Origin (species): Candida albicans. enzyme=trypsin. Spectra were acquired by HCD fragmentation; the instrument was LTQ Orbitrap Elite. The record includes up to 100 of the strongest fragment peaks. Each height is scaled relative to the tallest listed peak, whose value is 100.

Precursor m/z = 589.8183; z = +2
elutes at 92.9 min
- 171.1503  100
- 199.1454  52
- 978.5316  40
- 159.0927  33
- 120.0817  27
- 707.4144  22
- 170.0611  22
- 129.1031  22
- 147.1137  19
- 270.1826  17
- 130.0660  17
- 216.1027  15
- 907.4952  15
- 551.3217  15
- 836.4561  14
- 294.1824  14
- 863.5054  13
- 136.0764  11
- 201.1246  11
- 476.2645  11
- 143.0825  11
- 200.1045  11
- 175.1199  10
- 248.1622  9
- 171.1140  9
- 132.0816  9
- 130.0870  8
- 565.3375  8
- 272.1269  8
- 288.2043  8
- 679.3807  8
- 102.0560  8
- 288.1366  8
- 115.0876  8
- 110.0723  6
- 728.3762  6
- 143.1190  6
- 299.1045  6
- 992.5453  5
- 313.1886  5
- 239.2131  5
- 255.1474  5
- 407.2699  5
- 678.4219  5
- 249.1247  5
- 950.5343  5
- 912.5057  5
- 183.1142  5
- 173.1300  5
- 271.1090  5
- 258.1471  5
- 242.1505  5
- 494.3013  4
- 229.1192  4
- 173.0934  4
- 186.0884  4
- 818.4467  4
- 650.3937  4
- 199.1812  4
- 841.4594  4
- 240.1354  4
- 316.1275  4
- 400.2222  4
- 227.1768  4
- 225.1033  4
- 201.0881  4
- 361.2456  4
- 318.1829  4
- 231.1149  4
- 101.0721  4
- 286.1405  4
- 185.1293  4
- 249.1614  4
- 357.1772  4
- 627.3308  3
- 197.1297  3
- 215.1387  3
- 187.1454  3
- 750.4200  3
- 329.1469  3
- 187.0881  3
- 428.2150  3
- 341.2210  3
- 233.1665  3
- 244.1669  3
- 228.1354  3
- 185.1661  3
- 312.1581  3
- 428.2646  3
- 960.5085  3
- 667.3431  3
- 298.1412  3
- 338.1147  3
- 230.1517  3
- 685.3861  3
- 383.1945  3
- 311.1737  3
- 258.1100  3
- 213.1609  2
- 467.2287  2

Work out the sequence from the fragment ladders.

Precursor neutral mass is 1177.622 Da (m/z 589.8183, charge state 2+).

y series, C-terminal residue first, counted from water plus a proton (19.018):
y1 147.1137: +128.0959 = K
y2 248.1622: +101.0485 = T
y3 361.2456: +113.0834 = L/I
y5 565.3375: +204.0919 = possibly F + G
y6 678.4219: +113.0844 = L/I
y8 863.5054: +185.0835 = possibly A + N, or G + Q
y9 992.5453: +129.0399 = E
MH+ - last y ion: 186.08 = W

These singly charged ions give only part of the sequence: WE(185.0835 Da)L(204.0919 Da)LTK. I and L are not distinguished.

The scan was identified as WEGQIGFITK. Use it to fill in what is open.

185.0835: GQ, 185.080 by calculation
204.0919: GF, 204.090 by calculation
Its calculated mass is 1177.613 Da, and the precursor gives 1177.622.

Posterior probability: 0.99
Explained peaks: 101.0721 [immonium Q], 102.0560 [immonium E], 120.0817 [immonium F], 129.1031 [y1-H2O], 130.0870 [y1-NH3], 147.1137 [y1], 159.0927 [immonium W], 230.1517 [y2-H2O], 248.1622 [y2], 288.1366 [a2], 316.1275 [b2], 361.2456 [y3], 565.3375 [y5], 678.4219 [y6], 863.5054 [y8], 992.5453 [y9]
Likely interfering peptide: VVAAEGVGSLFK, 2+, precursor 588.84. Ions: 199.1454 [b2], 270.1826 [b3], 294.1824 [y2], 341.2210 [b4], 407.2699 [y3], 494.3013 [y4], 551.3217 [y5], 650.3937 [y6], 707.4144 [y7], 836.4561 [y8], 907.4952 [y9], 978.5316 [y10]